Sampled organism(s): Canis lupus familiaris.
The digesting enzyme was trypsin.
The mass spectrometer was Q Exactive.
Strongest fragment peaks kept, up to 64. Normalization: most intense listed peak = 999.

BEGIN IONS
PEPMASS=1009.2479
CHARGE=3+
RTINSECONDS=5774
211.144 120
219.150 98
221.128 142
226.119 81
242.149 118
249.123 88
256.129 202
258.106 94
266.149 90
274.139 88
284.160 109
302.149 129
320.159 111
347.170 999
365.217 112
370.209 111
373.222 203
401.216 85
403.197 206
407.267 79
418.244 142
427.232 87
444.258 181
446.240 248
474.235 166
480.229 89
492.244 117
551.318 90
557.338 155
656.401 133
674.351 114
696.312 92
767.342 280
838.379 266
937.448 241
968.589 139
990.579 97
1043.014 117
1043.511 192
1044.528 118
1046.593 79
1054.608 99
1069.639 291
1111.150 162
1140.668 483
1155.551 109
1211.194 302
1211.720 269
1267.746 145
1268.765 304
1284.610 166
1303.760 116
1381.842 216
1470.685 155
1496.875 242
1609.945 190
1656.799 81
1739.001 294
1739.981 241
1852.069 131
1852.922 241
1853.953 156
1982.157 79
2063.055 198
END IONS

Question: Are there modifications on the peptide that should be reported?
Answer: No modifications to list.

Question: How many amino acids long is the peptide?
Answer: It has 28 residues.

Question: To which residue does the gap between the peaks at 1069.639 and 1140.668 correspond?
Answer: gap=71.029; residue=alanine (A); residue mass=71.037

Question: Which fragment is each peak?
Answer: internal-TF-CO at 221.128; internal-LQ at 242.149; internal-TF at 249.123; b3-H2O at 256.129; b3 at 274.139; internal-ATF-H2O at 302.149; internal-ATF at 320.159; internal-LQQ at 370.209; y3 at 373.222; b4-H2O at 403.197; y4-NH3 at 427.232; y4 at 444.258; b5-H2O at 474.235; b5 at 492.244; y5 at 557.338; y6 at 656.401; b7-H2O at 674.351; y9 at 968.589; y18 2+ at 990.579; b10 at 1046.593; y19 2+ at 1054.608; y10 at 1069.639; y20 2+ at 1111.150; y11 at 1140.668; y22 2+ at 1211.194; y23 2+ at 1267.746; y12 at 1268.765; y13 at 1381.842; y14 at 1496.875; y15 at 1609.945; y16 at 1739.001; b16-H2O at 1739.981; y17 at 1852.069

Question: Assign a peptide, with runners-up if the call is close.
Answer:
1) TATFAISILQQIELDLKATQALVLAPTR | 99%

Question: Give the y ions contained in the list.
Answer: y3, y4, y5, y6, y9, y10, y11, y12, y13, y14, y15, y16, y17, y18, y19, y20, y22 and y23.